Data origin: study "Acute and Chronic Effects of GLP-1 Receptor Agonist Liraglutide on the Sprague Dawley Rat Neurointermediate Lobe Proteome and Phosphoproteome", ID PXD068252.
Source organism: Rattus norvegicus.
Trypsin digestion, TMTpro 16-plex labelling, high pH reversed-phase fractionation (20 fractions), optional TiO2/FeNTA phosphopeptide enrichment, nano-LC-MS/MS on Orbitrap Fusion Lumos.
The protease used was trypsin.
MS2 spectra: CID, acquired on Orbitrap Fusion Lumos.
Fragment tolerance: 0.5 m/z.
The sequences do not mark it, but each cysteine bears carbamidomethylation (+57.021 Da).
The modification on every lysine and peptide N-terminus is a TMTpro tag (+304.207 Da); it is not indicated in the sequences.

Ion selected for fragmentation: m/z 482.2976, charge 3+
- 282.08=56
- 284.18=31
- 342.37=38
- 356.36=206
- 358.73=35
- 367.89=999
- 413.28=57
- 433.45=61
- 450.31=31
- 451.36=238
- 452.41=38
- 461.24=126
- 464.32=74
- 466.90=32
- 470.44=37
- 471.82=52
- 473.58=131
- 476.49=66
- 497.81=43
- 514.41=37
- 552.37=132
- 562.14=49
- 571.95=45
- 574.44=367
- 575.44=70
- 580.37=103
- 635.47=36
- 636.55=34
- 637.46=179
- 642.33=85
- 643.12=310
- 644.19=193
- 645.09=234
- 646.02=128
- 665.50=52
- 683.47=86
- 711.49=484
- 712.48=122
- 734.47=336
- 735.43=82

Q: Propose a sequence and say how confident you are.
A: GVLHPGEK [secure]

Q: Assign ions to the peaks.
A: [(356.36, "b_4²⁺"), (367.89, "y_4²⁺"), (451.36, "y_1"), (452.41, "y_1+i"), (461.24, "b_2"), (497.81, "b_7²⁺"), (574.44, "b_3"), (575.44, "b_3+i"), (580.37, "y_2"), (637.46, "y_3"), (711.49, "b_4"), (712.48, "b_4+i"), (734.47, "y_4"), (735.43, "y_4+i")]

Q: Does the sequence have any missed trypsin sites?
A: The peptide contains none.

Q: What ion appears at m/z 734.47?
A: The ion at m/z 734.47 is y_4, corresponding to the last 4 residues (PGEK), charge 1+.